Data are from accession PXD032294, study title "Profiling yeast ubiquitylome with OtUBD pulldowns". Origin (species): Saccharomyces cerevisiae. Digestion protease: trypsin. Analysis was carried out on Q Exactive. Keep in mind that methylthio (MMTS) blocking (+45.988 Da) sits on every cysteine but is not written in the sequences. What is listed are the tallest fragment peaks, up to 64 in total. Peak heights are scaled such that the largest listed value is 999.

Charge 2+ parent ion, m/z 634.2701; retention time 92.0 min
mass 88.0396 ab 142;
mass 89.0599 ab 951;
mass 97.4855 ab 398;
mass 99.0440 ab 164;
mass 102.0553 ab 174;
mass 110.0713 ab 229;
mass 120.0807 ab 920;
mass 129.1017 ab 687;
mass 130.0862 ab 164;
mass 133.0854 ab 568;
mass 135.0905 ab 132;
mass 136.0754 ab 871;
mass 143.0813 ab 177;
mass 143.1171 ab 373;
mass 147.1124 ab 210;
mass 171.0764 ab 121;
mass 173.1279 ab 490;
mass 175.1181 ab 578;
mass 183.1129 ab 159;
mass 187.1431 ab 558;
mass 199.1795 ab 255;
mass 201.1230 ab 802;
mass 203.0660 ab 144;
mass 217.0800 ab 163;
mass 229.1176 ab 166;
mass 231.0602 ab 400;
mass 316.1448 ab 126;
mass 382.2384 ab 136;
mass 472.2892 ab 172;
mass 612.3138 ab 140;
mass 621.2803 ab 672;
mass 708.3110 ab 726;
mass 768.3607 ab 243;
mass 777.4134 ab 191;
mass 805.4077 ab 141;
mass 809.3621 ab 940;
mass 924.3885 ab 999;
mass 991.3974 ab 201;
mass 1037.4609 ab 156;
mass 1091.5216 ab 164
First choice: DDLDTSCSPIR
Reliability: very strong
Competing matches: n/a
Calculated mass: 1266.5220 Da
Error: +2.8 ppm
Backbone bonds with an ion: 7 of 10
Taxon: Saccharomyces cerevisiae
Measured neutral mass: 1266.526 Da
Order taken from the database: S8-I10
Matched peaks:
* 88.04 = a1
* 175.12 = y1
* 203.07 = a2
* 231.06 = b2
* 316.14 = a3
* 472.29 = y4
* 621.28 = y5
* 708.31 = y6
* 809.36 = y7
* 924.39 = y8
* 1037.46 = y9